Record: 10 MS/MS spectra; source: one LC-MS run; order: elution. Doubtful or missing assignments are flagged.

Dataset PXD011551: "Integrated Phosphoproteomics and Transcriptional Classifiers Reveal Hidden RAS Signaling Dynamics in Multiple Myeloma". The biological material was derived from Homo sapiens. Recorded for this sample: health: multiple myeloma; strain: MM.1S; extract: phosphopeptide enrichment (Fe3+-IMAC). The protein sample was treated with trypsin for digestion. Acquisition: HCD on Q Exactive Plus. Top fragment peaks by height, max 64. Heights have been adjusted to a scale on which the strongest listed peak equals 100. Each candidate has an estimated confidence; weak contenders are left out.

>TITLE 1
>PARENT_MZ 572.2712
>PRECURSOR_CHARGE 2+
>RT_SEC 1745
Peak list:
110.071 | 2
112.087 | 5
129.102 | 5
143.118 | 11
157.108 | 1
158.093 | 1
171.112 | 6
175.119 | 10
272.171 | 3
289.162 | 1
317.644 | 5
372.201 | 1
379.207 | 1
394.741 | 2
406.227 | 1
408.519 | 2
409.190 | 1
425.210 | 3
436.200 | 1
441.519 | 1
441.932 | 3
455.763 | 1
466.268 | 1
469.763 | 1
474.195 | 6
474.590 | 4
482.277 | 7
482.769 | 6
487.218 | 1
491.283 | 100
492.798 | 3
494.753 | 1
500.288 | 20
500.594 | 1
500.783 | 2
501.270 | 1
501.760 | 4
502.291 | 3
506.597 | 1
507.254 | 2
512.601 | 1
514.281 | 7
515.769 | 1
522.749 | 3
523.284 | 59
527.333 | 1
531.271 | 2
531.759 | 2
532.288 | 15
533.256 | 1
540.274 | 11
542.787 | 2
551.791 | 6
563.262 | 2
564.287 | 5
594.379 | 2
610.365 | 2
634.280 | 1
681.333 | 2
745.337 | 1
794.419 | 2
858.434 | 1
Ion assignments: y1 +R (175.119), y2 +N (289.162), y3 +M(+15.99) (436.200), y7++ (487.218), b2 +AV (171.112), b5 +ISR (527.333), y1-H2O (157.108), y1-NH3 (158.093), y3-CH4SO (372.201), b6-H3PO4 (610.365), b7-H3PO4++ (379.207), a2 (143.118), p-H3PO4++ (523.284), p-CH4SO++ (540.274), p-H2O++ (563.262), imm(R-NH3) (112.087)
Peptide matches:
1. AVISRT(+79.97)M(+15.99)NR: fairly high, 85%
2. AVIS(+79.97)RTM(+15.99)NR: very low, 10%
These differ only in where the modification sits.
Monoisotopic mass: 1142.5267 Da
From protein: SAM and SH3 domain-containing protein 3 (SASH3, O75995)
Protein positions: 78-86
Taxon: Homo sapiens

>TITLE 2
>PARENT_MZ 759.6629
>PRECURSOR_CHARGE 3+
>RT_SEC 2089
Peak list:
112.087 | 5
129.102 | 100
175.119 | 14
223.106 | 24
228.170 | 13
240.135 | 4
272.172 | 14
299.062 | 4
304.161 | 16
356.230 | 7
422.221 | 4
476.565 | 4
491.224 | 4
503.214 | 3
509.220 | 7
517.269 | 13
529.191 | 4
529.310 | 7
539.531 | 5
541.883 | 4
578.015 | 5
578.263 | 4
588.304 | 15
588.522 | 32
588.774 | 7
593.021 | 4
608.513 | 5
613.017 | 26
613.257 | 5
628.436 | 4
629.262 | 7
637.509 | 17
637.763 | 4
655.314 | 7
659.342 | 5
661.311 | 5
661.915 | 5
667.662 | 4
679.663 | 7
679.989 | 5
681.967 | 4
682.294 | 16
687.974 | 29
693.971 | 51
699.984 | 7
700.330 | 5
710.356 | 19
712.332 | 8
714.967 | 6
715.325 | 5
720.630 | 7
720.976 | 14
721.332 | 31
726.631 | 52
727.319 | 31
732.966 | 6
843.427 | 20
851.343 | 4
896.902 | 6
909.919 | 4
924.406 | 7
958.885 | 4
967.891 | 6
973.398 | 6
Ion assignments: y5 (517.269), y6 +A (588.304), y7 +A (659.342), y9 +PS (843.427), y9++ (422.221), y14++ (712.332), b2 +VK (228.170), b3 +Q (356.230), y1-H2O (129.102), y16-H2O++ (851.343)
Peptide matches:
1. VKQDSES(+79.97)PKSTS(+79.97)PSAAGGQQK: very low, 35%
2. VKQDSES(+79.97)PKS(+79.97)TSPSAAGGQQK: very low, 15%
3. VKQDSESPKS(+79.97)TS(+79.97)PSAAGGQQK: very low, 10%
4. VKQDSES(+79.97)PKST(+79.97)SPSAAGGQQK: very low, 10%
These differ only in where the modification sits.

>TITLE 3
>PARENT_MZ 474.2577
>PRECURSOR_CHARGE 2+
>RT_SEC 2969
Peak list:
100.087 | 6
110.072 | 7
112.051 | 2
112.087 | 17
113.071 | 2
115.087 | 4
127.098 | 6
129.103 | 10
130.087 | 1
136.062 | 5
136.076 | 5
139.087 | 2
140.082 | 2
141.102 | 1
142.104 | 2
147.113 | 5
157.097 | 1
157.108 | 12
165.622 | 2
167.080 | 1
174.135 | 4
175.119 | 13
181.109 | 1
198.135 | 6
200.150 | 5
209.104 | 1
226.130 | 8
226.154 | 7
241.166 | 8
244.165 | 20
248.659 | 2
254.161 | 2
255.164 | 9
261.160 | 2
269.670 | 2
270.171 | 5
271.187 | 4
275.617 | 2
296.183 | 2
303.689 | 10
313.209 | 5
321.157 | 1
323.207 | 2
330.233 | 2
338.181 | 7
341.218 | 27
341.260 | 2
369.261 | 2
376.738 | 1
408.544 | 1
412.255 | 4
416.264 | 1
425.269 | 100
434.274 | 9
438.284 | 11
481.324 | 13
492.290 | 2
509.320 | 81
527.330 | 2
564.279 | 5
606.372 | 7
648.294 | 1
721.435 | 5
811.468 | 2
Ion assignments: y1 +K (147.113), y2 +P (244.165), y3 +P (341.218), y4 +A (412.255), b3 +RVL (369.261), y1-H2O (129.103), y1-NH3 (130.087), y2-H2O (226.154), y3-H2O (323.207), b4-H3PO4 (438.284), b5-H3PO4 (509.320), b5-H3PO4++ (255.164), b6-H3PO4 (606.372), b6-H3PO4++ (303.689), p-H3PO4++ (425.269), imm(R-NH3) (112.087)
Peptide matches:
1. RVLS(+79.97)APPK: high, 99%
Monoisotopic mass: 946.5001 Da
From protein: RAS protein activator like-3 (RASAL3, Q86YV0)
Protein positions: 69-76
Taxon: Homo sapiens

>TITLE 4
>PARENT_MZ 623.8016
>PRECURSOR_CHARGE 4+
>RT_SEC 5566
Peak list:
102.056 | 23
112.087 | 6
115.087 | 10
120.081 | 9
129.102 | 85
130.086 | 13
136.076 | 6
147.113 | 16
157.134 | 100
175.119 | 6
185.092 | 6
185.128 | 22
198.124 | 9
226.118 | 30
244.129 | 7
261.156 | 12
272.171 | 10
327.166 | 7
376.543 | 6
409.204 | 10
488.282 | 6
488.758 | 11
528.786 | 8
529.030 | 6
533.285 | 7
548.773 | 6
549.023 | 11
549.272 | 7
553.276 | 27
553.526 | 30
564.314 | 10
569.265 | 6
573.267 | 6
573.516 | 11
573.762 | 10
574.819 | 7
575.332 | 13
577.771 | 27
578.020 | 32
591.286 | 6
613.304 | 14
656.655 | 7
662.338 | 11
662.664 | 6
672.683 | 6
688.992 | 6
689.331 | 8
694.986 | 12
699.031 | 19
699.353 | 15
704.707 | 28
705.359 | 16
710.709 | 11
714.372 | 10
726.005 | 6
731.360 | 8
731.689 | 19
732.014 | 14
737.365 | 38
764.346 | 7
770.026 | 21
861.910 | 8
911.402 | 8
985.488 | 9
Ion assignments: y1 +K (147.113), y2 +N (261.156), y4 +LN (488.282), y6 +PE (714.372), y9 +PSS (985.488), y17+++ (694.986), y19+++ +PQ (770.026), y19++++ (577.771), b2 +AL (185.128), y1-H2O (129.102), y1-NH3 (130.086), y2-NH3 (244.129), b11-NH3++ (662.338), b12-H3PO4++ (705.359), a2 (157.134), imm(E) (102.056), imm(R-NH3) (112.087), y19++++ isotope (578.020)
Peptide matches:
1. ALPQT(+79.97)PRPRSRS(+79.97)PSSPELNNK: low, 40%
2. ALPQTPRPRS(+79.97)RS(+79.97)PSSPELNNK: very low, 20%
3. ALPQT(+79.97)PRPRS(+79.97)RSPSSPELNNK: very low, 10%
4. ALPQTPRPRSRS(+79.97)PSS(+79.97)PELNNK: very low, 10%
These differ only in where the modification sits.

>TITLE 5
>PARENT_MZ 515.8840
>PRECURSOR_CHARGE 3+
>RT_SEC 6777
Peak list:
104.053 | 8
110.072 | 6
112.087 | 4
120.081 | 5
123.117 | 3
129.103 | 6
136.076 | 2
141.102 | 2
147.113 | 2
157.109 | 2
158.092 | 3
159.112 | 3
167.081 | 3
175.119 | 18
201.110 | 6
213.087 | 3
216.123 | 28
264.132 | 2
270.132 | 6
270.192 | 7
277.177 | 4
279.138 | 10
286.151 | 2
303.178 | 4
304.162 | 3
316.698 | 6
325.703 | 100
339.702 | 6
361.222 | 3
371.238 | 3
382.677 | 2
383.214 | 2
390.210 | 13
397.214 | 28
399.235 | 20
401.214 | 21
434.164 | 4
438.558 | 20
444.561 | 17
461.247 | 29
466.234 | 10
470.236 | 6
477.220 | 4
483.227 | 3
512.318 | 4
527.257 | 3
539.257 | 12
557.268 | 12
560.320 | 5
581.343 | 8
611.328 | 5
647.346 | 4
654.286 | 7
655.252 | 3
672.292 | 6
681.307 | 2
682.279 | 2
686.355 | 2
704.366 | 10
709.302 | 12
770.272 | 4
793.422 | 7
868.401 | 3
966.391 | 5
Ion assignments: y1 +R (175.119), y2 +E (304.162), y3 +P (401.214), y3++ (201.110), y5 +SS(+79.97) (655.252), y6 +D (770.272), y7++ +P (434.164), b2 +RL (270.192), b3 +E (399.235), b4 +I (512.318), y1-H2O (157.109), y1-NH3 (158.092), y2-H2O (286.151), y4-H3PO4 (470.236), y5-H3PO4 (557.268), y5-H3PO4++ (279.138), y6-H3PO4 (672.292), b5-H3PO4 (581.343), b6-H3PO4++ (339.702), b7-H3PO4 (793.422), b7-H3PO4++ (397.214), a3 (371.238), p-H3PO4+++ (483.227), imm(R-NH3) (112.087)
Peptide matches:
1. RLEIS(+79.97)PDSS(+79.97)PER: fairly high, 95%
Monoisotopic mass: 1544.6273 Da
From protein: Plakophilin-2 (PKP2, Q99959)
Protein positions: 147-158
Taxon: Homo sapiens

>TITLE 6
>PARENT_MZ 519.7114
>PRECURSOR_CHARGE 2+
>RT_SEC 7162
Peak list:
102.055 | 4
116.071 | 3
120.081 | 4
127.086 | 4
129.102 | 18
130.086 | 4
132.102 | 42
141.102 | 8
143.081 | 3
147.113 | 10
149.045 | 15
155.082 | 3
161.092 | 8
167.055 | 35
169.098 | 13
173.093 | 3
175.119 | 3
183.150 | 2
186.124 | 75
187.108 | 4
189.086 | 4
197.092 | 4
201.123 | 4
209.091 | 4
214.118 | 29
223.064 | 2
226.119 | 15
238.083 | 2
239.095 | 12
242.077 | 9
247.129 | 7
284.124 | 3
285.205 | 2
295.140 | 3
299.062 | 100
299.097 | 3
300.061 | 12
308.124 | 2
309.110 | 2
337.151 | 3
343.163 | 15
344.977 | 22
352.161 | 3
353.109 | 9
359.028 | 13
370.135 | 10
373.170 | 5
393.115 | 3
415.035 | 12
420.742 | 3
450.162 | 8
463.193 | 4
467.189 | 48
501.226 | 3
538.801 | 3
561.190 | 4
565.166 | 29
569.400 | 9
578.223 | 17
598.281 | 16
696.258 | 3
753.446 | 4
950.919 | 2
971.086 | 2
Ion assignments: y1 +L (132.102), y2 +D (247.129), y6 (696.258), b2 +NV (214.118), b3 +E (343.163), y4-H3PO4 (373.170), y5-H3PO4 (501.226), y6-H3PO4 (598.281), b2-NH3 (197.092), a2 (186.124), internal PQS(+79.97) (393.115), internal PQS(+79.97)GD (565.166), imm(E) (102.055)
Peptide matches:
1. NVEPQS(+79.97)GDL: high, 99%
Monoisotopic mass: 1037.4067 Da
From protein: Sorting nexin-29 (SNX29, Q8TEQ0)
Protein positions: 805-813
Taxon: Homo sapiens

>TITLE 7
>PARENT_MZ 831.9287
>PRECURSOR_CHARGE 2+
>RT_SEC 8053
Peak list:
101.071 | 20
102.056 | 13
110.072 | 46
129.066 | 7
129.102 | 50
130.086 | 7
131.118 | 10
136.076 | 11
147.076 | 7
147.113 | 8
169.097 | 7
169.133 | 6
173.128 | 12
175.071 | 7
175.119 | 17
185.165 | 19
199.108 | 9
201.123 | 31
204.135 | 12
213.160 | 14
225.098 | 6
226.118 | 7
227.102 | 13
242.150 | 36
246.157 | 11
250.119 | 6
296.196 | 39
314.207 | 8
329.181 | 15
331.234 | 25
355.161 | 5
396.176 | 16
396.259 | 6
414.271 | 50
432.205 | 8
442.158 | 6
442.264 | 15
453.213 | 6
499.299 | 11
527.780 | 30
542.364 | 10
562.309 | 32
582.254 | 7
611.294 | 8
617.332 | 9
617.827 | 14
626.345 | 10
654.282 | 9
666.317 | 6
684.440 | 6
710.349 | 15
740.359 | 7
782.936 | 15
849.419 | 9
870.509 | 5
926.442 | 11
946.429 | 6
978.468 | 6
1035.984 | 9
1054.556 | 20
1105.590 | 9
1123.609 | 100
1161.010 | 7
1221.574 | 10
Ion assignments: y1 +K (147.113), y2 +G (204.135), y4 +PL (414.271), y5 +K (542.364), y7 +AA (684.440), y9 +GE (870.509), y12 +PS(+79.97)S (1221.574), y12++ (611.294), b2 +LS (201.123), b3 +L (314.207), b4 +Q (442.264), y1-H2O (129.102), y1-NH3 (130.086), y4-H2O (396.259), y12-H3PO4 (1123.609), y12-H3PO4++ (562.309), y13-H3PO4++ (626.345), y13-H2O++ (666.317), b3-H2O (296.196), a2 (173.128), p-H3PO4++ (782.936), internal SLQ (329.181), imm(Q) (101.071), imm(E) (102.056)
Peptide matches:
1. LSLQPS(+79.97)SGEAAKPLGK: low, 55%
2. LSLQPSS(+79.97)GEAAKPLGK: low, 40%
These differ only in where the modification sits.
From protein: Pro-interleukin-16 (IL16, Q14005)
Protein positions: 862-877
Taxon: Homo sapiens

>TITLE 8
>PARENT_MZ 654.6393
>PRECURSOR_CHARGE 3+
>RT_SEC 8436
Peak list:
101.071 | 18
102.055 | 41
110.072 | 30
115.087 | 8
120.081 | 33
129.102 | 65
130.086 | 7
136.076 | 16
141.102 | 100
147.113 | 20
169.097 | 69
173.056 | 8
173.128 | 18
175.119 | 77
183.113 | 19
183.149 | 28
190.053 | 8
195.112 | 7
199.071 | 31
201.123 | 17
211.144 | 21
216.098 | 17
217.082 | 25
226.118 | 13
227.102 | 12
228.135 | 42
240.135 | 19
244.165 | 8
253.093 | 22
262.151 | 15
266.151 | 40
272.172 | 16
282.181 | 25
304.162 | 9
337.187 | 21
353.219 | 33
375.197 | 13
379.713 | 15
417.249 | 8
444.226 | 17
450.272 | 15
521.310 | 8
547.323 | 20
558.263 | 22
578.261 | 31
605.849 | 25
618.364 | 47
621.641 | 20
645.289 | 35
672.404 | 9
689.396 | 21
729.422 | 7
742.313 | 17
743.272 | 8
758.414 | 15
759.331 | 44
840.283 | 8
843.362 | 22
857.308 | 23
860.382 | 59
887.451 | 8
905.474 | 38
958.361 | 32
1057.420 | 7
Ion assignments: y1 +R (175.119), y2 +E (304.162), y3 +A (375.197), y6 +SNS(+79.97) (743.272), y7 +N (857.308), y8 +T (958.361), y9 +V (1057.420), b2 +AP (169.097), b3 +P (266.151), b4 +A (337.187), b6 +PL (547.323), b7 +A (618.364), b8 +A (689.396), b10 +SE (905.474), y4-H3PO4 (444.226), y5-H3PO4 (558.263), y6-H3PO4 (645.289), y7-H3PO4 (759.331), y7-NH3 (840.283), y8-H3PO4 (860.382), b9-H2O (758.414), b10-H2O (887.451), a2 (141.102), internal VT-CO (173.128), internal VT-H2O (183.113), internal PL-CO (183.149), internal PP (195.112), internal SE-H2O (199.071), internal VT (201.123), internal PL (211.144), internal TN (216.098), internal SE (217.082), internal APL (282.181), internal APLA (353.219), internal PAPLA (450.272), internal PAPLAA (521.310), imm(E) (102.055)
Peptide matches:
1. APPAPLAASEVTNSNS(+79.97)AER: high, 98%
Monoisotopic mass: 1960.8891 Da
From protein: Inner nuclear membrane protein Man1 (LEMD3, Q9Y2U8)
Protein positions: 172-190
Taxon: Homo sapiens

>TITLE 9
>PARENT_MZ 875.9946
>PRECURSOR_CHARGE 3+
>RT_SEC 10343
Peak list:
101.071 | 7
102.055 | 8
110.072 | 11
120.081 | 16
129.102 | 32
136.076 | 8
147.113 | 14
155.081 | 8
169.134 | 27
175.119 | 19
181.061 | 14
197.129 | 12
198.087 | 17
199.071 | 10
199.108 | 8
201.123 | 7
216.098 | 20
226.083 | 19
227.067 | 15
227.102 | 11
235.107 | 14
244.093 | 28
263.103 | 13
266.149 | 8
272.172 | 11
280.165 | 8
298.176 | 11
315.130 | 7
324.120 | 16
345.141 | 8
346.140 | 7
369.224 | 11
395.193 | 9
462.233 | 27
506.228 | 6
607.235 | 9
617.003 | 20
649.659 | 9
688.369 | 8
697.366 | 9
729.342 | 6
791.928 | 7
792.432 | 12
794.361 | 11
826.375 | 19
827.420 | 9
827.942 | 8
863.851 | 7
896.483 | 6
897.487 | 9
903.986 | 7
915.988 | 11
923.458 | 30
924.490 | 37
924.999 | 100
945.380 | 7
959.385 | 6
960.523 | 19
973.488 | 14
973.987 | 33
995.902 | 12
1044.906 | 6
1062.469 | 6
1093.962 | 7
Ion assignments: y1 +K (147.113), y5 (729.342), y7 +DD (959.385), b2 +QD (244.093), y1-H2O (129.102), y6-H2O (826.375), y16-H3PO4++ (1044.906), b2-H2O (226.083), b2-NH3 (227.067), b3-NH3 (324.120), a1 (101.071), a2 (216.098), imm(E) (102.055), imm(F) (120.081), imm(Y) (136.076)
Peptide matches:
1. QDPVTY(+79.97)IS(+79.97)ETDEEDDFM(+15.99)C(+57.02)KK: very low, 20%
2. QDPVT(+79.97)Y(+79.97)ISETDEEDDFM(+15.99)C(+57.02)KK: very low, 20%
3. QDPVT(+79.97)YIS(+79.97)ETDEEDDFM(+15.99)C(+57.02)KK: very low, 20%
4. QDPVTYIS(+79.97)ET(+79.97)DEEDDFM(+15.99)C(+57.02)KK: very low, 10%
These differ only in where the modification sits.

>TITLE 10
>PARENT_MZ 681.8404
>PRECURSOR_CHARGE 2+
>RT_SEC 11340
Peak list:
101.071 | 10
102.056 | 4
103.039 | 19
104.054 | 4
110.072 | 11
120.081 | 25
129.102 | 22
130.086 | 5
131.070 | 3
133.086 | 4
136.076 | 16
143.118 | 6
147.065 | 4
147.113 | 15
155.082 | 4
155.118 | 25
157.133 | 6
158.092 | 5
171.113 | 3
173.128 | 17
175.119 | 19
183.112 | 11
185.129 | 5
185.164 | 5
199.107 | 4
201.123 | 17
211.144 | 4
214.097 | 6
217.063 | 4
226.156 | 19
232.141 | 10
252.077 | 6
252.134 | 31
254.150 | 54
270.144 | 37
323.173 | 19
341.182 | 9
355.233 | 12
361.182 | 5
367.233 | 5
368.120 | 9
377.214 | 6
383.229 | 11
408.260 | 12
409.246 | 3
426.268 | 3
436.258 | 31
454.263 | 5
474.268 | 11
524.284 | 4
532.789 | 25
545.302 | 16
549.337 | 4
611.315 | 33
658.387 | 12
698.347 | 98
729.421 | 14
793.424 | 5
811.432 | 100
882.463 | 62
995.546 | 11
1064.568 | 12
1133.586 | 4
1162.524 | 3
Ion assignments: y1 +R (175.119), y3 +TT (377.214), y4 +F (524.284), y5 +S (611.315), y6 +S (698.347), y7 +L (811.432), y8 +A (882.463), y9 +L (995.546), b2 +LS (201.123), b3 +S(+79.97) (368.120), y1-NH3 (158.092), y7-H2O (793.424), y10-H3PO4 (1064.568), y10-H3PO4++ (532.789), b2-H2O (183.112), b3-H3PO4 (270.144), b4-H3PO4 (383.229), b5-H3PO4 (454.263), a2 (173.128), internal LA-CO (157.133), internal LA (185.129), imm(F) (120.081)
Peptide matches:
1. LSS(+79.97)LALSSFTTR: high, 99%
Monoisotopic mass: 1361.6592 Da
From protein: Phospholipid-transporting ATPase ID (ATP8B2, P98198)
Protein positions: 1168-1179
Taxon: Homo sapiens